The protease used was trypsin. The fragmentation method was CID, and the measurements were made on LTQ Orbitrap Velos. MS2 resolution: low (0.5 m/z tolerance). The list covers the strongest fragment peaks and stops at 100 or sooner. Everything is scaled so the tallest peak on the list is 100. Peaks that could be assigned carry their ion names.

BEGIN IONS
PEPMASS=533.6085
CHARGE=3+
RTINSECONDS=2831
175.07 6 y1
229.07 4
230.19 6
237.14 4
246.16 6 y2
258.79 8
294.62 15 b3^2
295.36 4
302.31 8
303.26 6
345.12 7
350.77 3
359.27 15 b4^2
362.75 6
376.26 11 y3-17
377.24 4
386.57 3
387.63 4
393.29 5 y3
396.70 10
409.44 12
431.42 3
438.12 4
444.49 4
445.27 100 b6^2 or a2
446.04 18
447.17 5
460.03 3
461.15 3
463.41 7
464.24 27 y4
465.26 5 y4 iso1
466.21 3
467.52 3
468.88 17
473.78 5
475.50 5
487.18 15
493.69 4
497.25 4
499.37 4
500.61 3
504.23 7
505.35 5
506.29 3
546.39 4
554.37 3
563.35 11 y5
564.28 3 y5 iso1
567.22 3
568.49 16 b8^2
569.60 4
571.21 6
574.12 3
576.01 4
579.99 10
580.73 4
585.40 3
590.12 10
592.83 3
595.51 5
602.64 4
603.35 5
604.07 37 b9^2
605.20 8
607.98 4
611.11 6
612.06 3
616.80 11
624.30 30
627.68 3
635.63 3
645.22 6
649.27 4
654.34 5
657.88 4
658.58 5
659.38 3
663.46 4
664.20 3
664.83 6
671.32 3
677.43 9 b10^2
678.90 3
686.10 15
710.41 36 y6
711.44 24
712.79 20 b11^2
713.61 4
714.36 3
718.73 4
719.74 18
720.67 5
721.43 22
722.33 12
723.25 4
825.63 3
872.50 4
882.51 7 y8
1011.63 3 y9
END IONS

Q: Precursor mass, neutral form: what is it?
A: The value is 1597.804 Da, the product of (m/z − 1.00728) and 3.

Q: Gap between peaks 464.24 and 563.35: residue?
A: The peaks are 99.11 apart, matching valine (V) with residue mass 99.07.

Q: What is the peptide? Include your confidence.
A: (+229.16)-SRDEGDFVAFAR, 99%

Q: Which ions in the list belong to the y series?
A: y1, y2, y3, y4, y5, y6, y8 and y9.

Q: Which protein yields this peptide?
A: THIF-type NAD/FAD binding fold domain-containing protein (PECAL_6P14750, A0A8J2STE8), residues 245 to 256.

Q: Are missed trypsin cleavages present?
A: 1 skipped, after R2.

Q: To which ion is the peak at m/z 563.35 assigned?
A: The ion y5 gives the peak at m/z 563.35; it corresponds to the last 5 residues (VAFAR), charge 1+.